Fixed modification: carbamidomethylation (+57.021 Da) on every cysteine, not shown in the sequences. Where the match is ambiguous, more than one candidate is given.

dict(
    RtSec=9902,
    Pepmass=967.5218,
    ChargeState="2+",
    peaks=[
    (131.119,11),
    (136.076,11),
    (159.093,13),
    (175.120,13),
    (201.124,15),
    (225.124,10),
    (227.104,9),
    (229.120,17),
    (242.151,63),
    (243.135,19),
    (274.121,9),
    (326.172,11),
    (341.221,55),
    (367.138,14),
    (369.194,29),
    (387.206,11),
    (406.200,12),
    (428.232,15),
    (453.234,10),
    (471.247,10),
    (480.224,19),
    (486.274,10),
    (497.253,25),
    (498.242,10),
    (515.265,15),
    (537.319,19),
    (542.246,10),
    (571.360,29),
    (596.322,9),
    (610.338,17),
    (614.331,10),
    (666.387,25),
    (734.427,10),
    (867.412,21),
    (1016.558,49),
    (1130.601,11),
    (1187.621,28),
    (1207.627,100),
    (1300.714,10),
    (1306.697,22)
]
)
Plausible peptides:
* IQWSIVPEVSEPVEPPK	probable
PTMs: none
Molecular formula: C90H140N20O27
Explained intensity: 62%
Protein: GRAM domain-containing protein 4 (GRAMD4, Q6IC98)
Measured neutral mass: 1933.029 Da
Peak labels: 159.093 imm. W, 201.124 SI internal, 225.124 b2-NH3, 227.104 PE internal, 229.120 EV internal, 242.151 b2, 274.121 WS internal, 326.172 VPE internal, 341.221 y3, 369.194 WSI-H2O internal, 387.206 WSI internal, 428.232 b3, 453.234 y4-NH3, 486.274 WSIV internal, 497.253 b4-H2O, 498.242 b4-NH3, 515.265 b4, 542.246 PEVSE internal, 610.338 b5-H2O, 666.387 y6, 1207.627 y11, 1306.697 y12

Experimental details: The analysed material came from Homo sapiens. Recorded for this sample: method: Q Exactive, LC-MS/MS. The peptides come from proteins digested with trypsin. For these spectra the fragmentation method was HCD.